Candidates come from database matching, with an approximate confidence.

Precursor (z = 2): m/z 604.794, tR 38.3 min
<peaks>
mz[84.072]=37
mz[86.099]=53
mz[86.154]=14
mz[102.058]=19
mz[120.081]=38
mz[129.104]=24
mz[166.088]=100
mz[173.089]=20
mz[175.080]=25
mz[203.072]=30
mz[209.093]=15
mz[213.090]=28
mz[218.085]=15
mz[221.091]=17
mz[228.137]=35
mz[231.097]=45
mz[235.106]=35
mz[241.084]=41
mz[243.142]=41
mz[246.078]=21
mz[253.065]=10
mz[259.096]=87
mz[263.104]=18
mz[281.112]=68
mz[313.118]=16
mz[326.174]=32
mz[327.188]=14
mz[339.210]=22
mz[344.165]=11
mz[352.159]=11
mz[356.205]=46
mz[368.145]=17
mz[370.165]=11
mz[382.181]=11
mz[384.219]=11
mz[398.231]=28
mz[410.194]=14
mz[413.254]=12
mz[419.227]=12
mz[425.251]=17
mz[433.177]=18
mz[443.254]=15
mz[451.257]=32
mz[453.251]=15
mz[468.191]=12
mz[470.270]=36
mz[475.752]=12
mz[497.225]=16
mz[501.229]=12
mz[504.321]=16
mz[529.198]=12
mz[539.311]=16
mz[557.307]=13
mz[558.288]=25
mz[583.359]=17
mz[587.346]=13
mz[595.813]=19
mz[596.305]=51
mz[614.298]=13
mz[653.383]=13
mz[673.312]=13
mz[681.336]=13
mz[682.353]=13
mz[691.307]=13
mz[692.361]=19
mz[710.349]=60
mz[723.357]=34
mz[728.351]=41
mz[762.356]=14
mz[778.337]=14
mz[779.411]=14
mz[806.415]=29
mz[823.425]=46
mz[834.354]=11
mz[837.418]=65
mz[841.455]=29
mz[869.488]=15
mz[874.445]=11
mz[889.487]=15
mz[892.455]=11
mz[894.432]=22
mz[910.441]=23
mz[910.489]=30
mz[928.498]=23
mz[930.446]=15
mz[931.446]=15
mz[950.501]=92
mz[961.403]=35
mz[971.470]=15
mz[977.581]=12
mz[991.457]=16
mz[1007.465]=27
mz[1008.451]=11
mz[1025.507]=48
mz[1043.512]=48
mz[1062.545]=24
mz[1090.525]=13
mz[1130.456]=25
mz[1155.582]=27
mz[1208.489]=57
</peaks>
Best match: EEINKNISDF
Assignment confidence: confident
PTMs: none
Molecular formula: C52H81N13O20
Calculated mass: 1207.5721 Da
Intensity explained: 40%
Protein: Histone-lysine N-methyltransferase EHMT1 (EHMT1, Q9H9B1)
Species: Homo sapiens
Residues whose order the peaks leave open: K5-N6
Peaks accounted for: Imm-L/I (86.099), Imm-F (120.081), y1 (166.088), a2 (231.097), b2-H2O (241.084), b2 (259.096), y2-H2O (263.104), y2 (281.112), y3 (368.145), y8 2+ (475.752), b5-H2O (596.305), b6-H2O (710.349), y6 (723.357), b6 (728.351), b7-H2O (823.425), y7 (837.418), b7 (841.455), b8 (928.498), y8 (950.501), b9-H2O (1025.507), b9 (1043.512)

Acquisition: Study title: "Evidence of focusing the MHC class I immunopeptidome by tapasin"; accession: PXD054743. The sample comes from Homo sapiens. Sample details: strain: LCL 721.220; material: B-lymphoblast cell line; genotype: HLA-B*44:05 with tapasin; extract: MHC class I immunoaffinity purified peptides, acid eluted; fraction: 4. No digest: the peptides were measured without adding a protease. Acquisition was done on TripleTOF 5600.